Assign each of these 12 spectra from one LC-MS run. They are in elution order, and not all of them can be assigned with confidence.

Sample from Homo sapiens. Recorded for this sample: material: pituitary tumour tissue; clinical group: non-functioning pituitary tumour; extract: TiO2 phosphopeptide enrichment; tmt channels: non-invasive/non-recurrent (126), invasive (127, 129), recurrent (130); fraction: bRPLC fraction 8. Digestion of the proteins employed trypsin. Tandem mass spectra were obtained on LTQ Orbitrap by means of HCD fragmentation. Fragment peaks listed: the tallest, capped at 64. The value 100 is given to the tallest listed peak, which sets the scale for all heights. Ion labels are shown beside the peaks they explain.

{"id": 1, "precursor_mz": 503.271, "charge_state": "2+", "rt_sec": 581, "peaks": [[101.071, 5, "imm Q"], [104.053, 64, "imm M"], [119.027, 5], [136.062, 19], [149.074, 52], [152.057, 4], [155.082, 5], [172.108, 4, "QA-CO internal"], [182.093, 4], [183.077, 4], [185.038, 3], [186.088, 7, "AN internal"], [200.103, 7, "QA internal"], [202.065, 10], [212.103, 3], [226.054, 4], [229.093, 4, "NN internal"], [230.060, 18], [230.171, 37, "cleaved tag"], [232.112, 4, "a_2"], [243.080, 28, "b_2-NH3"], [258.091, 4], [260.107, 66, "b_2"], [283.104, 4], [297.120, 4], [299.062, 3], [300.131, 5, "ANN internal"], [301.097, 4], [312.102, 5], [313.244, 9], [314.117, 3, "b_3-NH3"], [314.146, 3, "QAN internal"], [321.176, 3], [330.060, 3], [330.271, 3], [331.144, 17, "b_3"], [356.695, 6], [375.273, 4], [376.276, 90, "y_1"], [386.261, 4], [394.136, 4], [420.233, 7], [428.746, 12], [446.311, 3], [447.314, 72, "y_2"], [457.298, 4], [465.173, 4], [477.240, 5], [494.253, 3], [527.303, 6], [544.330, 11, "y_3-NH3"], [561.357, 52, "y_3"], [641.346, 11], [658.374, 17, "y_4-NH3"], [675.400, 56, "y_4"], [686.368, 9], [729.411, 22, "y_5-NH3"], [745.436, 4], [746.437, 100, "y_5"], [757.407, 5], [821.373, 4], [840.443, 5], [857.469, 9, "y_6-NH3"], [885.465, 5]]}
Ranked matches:
#1 MQANNAK[TMT6plex]: very strong, 98%
Bonds covered: 5 of 6

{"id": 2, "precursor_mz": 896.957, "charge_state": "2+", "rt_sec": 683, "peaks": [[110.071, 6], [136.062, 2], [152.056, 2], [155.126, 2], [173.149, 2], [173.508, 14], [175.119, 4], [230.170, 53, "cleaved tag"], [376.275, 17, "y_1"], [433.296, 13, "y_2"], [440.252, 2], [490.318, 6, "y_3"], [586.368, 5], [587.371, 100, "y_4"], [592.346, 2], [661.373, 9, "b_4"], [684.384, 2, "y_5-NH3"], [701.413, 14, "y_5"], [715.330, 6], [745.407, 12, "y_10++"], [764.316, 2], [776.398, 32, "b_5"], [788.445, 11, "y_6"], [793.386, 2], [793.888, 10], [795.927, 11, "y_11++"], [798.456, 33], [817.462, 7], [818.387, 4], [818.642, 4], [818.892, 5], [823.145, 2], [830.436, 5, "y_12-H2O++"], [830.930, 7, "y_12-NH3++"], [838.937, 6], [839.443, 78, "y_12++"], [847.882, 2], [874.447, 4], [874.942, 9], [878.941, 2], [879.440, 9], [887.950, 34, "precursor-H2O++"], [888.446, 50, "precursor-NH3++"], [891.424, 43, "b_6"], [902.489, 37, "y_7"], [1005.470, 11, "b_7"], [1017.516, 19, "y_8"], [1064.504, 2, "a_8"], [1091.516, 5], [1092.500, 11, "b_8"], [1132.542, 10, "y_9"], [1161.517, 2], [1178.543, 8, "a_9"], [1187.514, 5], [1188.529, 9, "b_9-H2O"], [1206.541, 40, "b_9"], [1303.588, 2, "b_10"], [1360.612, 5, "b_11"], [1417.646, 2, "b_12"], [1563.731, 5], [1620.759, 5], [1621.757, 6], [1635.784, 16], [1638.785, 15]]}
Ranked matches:
#1 DSTK[TMT6plex]DDNSNPGGK[TMT6plex]: very strong, 99%
Bonds covered: 12 of 12

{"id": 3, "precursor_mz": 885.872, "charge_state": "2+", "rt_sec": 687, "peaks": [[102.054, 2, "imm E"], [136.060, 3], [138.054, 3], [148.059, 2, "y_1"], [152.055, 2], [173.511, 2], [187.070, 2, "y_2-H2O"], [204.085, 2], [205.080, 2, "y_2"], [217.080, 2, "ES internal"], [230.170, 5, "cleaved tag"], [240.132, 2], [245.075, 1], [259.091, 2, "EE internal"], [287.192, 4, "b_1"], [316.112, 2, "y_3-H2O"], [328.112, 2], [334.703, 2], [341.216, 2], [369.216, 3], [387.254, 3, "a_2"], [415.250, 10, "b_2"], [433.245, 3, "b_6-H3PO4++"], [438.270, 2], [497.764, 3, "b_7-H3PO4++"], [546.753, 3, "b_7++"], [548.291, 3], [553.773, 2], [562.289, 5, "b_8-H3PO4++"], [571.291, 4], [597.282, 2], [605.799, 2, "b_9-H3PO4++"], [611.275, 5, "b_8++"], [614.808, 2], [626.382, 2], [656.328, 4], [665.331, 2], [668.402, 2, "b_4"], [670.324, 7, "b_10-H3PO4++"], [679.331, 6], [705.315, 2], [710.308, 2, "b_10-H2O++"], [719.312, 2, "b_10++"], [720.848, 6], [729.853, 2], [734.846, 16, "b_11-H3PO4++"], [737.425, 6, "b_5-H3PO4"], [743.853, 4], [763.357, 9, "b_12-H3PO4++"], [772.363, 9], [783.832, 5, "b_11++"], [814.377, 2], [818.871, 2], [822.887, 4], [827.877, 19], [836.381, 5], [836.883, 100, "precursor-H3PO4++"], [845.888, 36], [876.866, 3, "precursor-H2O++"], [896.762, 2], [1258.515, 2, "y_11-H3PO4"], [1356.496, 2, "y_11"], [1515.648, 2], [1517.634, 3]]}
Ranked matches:
#1 [TMT6plex]-GQPRS[Phospho]QEESEEGE: very strong, 99%
Bonds covered: 8 of 12

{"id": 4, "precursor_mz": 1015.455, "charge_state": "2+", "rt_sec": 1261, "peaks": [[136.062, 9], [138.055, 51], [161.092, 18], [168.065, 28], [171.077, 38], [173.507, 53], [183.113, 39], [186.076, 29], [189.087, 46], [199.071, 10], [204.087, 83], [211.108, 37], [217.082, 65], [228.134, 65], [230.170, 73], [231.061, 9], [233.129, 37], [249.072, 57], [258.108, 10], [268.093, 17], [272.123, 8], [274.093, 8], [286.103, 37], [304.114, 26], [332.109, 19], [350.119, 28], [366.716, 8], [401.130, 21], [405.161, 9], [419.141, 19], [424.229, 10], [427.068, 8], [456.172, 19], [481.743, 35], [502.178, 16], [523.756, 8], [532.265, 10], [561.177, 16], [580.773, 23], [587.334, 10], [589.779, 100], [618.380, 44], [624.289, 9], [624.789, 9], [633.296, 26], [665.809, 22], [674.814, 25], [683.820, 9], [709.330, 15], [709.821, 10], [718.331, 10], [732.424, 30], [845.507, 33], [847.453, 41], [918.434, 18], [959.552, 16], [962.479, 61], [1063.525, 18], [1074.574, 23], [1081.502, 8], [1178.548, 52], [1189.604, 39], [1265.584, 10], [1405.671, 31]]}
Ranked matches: no reliable match

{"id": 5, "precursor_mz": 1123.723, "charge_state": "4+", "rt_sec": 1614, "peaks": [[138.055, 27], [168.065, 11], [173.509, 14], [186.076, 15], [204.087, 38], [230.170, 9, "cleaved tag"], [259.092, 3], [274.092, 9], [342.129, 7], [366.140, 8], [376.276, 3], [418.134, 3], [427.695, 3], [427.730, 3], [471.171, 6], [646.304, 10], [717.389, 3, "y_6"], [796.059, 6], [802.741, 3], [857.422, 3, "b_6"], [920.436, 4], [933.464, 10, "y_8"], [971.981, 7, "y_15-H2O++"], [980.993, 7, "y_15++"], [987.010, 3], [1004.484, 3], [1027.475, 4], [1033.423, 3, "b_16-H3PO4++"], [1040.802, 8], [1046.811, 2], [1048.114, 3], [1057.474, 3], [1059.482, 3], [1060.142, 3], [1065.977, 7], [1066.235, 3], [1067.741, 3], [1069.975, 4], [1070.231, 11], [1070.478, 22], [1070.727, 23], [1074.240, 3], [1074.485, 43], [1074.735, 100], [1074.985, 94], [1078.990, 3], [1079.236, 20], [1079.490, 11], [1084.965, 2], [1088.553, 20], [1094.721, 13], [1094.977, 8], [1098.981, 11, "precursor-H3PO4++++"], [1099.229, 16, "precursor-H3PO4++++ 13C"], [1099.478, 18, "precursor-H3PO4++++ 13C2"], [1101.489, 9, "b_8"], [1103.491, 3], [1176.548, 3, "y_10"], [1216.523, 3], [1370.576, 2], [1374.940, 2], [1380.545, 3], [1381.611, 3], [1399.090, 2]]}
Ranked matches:
#1 [TMT6plex]-GPSQEEEDNHS[Phospho]DEEDRAS[Phospho]EPK[TMT6plex]SQDQDSEVNELSR picked at isotope +1: very weak, 30%
#2 [TMT6plex]-GPSQEEEDN[Deamidated]HS[Phospho]DEEDRAS[Phospho]EPK[TMT6plex]SQDQDSEVNELSR: very weak, 15%
#3 [TMT6plex]-GPSQEEEDNHS[Phospho]DEEDRASEPK[TMT6plex]S[Phospho]QDQDSEVNELSR picked at isotope +1: very weak, 10%

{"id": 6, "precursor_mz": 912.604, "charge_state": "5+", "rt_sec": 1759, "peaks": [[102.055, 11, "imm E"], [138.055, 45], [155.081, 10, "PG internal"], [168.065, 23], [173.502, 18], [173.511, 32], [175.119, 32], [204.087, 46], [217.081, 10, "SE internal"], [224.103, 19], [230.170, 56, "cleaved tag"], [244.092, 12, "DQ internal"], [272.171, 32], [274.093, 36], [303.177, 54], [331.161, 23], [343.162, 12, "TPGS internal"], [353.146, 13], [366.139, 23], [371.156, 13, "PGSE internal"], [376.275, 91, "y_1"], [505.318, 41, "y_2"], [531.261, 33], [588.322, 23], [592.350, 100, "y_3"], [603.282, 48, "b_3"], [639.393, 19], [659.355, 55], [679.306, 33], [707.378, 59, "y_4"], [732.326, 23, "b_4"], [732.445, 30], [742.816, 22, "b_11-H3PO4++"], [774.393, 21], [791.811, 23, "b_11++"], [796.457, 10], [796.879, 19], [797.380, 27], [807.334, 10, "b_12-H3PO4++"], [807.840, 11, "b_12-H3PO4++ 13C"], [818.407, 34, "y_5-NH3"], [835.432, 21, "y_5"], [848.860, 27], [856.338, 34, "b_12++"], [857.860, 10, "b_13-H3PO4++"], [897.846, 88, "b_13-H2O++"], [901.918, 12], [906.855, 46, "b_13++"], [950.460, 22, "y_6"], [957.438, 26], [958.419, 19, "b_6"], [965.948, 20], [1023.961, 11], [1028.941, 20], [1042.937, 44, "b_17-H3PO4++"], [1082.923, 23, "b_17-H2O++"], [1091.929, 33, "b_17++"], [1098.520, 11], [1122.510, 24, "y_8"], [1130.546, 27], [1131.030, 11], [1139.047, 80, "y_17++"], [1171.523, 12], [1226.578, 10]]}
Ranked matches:
#1 [TMT6plex]-EEDEPEERS[Phospho]GDETPGSEVPGDK[TMT6plex]AAEEQGDDQDSEK[TMT6plex] picked at isotope +1: strong, 90%
Bonds covered: 15 of 34

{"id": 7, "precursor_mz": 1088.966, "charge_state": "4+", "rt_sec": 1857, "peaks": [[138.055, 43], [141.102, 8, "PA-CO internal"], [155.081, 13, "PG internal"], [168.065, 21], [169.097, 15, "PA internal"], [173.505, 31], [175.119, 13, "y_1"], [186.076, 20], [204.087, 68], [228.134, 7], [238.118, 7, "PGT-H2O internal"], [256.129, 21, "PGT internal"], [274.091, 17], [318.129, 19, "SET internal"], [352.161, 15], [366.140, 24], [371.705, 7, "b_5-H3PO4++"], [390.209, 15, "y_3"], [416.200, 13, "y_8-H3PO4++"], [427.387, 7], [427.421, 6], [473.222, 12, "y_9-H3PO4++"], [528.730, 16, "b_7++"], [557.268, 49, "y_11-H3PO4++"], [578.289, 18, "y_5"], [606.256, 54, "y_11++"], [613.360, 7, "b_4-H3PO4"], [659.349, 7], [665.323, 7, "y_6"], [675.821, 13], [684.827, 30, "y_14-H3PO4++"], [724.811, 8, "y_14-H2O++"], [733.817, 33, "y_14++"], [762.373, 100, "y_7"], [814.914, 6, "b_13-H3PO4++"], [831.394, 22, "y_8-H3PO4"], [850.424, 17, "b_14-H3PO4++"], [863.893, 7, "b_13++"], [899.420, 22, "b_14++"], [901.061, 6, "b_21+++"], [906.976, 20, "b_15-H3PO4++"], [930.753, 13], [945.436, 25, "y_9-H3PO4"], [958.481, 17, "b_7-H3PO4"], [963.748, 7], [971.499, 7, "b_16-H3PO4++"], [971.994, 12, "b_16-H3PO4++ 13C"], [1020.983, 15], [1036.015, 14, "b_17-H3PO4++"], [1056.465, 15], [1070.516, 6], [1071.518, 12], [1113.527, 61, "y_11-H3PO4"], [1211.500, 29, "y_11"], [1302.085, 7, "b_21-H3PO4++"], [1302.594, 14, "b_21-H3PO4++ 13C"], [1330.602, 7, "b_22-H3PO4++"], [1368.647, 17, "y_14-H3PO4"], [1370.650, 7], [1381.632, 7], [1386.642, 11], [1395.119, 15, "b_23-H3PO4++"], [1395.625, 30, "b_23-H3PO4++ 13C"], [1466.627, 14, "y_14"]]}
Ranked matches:
#1 [TMT6plex]-T[Phospho]RGSETDGRDQTIALEEC[Carbamidomethyl]N[Deamidated]QEGEPGTPANS[Phospho]PSSTSQR: moderate, 65%
#2 [TMT6plex]-T[Phospho]RGSETDGRDQTIALEEC[Carbamidomethyl]NQ[Deamidated]EGEPGTPANS[Phospho]PSSTSQR: very weak, 20%

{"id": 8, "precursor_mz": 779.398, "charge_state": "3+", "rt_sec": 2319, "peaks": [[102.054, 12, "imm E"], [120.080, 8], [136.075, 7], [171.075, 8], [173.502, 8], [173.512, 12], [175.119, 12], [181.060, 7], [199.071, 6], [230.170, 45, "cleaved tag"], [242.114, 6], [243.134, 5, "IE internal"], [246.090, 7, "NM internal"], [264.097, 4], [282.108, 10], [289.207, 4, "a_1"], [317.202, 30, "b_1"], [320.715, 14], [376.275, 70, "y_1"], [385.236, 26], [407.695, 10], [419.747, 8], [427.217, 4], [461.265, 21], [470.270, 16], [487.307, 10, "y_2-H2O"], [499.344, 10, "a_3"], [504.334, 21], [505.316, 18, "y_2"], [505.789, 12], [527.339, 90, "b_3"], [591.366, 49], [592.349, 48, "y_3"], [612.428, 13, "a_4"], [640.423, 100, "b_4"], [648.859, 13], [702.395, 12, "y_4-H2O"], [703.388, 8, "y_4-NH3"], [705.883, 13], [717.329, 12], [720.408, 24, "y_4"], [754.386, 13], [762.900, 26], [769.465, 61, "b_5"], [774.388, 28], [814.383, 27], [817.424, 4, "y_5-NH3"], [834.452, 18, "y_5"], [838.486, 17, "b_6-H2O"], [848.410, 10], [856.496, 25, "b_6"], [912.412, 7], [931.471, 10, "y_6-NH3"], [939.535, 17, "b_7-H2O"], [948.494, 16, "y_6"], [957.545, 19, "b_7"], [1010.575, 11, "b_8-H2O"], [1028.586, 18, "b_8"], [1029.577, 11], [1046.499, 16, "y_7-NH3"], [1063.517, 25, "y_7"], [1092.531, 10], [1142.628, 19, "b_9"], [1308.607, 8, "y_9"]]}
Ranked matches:
#1 [TMT6plex]-SPLIESTANMDNNQSQ[Deamidated]K[TMT6plex]: weak, 55%
#2 [TMT6plex]-SPLIESTANMDNNQ[Deamidated]SQK[TMT6plex]: weak, 40%
Same sequence; the site is what is uncertain.

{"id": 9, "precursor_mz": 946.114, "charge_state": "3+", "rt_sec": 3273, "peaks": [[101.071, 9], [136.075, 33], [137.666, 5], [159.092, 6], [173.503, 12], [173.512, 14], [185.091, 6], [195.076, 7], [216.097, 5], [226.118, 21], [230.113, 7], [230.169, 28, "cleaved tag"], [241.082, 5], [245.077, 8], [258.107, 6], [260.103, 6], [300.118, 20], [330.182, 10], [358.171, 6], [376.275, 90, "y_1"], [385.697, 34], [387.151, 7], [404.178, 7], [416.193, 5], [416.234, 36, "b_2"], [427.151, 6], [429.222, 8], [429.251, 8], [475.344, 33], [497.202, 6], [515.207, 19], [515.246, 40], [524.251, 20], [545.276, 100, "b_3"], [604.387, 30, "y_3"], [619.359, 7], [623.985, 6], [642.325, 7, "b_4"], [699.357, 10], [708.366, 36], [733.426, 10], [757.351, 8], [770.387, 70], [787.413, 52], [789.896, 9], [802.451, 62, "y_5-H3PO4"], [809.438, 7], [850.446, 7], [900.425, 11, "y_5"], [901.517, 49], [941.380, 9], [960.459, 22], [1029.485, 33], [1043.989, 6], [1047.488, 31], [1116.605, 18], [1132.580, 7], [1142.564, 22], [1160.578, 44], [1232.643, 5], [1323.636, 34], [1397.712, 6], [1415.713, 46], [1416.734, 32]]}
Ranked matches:
#1 [TMT6plex]-EGEPRIDINM[Oxidation]SGFNET[Phospho]DDLK[TMT6plex] picked at isotope +2: very weak, 30%
#2 [TMT6plex]-EGEPRIDINM[Oxidation]SGFN[Deamidated]ET[Phospho]DDLK[TMT6plex] picked at isotope +1: very weak, 5%
#3 [TMT6plex]-EGEPRIDIN[Deamidated]M[Oxidation]SGFNET[Phospho]DDLK[TMT6plex] picked at isotope +1: very weak, 5%
The extra dalton could be deamidation or an isotope peak.

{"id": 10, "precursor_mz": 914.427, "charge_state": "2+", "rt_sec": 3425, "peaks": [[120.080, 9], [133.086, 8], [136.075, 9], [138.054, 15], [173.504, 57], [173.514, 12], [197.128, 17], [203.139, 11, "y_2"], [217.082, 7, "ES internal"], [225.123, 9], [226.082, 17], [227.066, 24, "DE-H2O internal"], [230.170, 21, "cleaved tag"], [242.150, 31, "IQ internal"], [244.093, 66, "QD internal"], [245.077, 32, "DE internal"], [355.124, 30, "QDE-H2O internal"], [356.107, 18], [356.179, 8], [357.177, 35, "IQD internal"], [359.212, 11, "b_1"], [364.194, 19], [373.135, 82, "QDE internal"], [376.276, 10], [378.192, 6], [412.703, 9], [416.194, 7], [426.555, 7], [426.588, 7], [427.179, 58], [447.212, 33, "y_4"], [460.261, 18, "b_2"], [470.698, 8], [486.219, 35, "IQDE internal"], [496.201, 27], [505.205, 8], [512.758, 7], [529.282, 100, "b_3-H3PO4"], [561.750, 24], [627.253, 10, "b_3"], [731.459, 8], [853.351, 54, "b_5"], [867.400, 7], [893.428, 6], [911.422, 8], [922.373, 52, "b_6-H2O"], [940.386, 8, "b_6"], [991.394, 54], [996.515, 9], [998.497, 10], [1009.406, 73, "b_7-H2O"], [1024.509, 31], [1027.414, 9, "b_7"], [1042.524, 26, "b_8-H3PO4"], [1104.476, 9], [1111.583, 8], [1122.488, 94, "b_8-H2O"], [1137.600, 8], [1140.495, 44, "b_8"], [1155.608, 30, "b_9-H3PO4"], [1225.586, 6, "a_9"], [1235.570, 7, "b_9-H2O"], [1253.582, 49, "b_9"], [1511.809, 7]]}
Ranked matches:
#1 [TMT6plex]-ETS[Phospho]PESSLIQDEIA: very strong, 99%
Bonds covered: 10 of 13

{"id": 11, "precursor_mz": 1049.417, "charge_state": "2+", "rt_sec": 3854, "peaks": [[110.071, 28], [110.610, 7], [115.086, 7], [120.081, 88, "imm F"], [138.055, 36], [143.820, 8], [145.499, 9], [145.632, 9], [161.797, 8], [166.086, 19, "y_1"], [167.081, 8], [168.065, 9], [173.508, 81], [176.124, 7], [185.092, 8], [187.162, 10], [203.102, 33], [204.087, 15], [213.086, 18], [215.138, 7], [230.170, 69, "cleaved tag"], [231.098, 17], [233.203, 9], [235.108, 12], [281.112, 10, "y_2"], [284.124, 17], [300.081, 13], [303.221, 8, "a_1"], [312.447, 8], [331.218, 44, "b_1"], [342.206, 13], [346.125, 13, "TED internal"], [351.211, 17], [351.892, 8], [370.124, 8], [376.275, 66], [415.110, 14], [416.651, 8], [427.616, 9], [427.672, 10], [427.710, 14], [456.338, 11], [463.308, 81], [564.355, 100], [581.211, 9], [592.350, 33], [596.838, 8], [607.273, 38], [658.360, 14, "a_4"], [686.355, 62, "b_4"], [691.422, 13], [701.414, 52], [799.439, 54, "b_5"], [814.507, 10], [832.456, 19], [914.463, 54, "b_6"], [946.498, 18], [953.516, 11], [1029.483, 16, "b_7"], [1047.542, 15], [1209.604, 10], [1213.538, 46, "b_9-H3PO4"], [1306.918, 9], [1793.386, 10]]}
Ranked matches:
#1 [TMT6plex]-TPEELDDS[Phospho]DFETEDF: very strong, 98%
Bonds covered: 7 of 14

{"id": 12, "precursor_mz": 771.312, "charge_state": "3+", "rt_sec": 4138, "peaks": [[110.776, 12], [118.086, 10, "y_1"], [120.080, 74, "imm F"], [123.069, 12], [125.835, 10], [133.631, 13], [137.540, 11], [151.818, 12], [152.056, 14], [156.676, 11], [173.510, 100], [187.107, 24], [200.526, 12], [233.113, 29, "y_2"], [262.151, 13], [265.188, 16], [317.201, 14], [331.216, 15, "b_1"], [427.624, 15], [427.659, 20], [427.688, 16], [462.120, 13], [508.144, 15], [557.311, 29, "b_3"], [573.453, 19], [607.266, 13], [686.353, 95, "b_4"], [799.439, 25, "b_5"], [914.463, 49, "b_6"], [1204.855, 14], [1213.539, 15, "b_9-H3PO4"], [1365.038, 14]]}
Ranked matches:
#1 [TMT6plex]-TPEELDDS[Phospho]DFETEDFDV: strong, 95%
Bonds covered: 7 of 16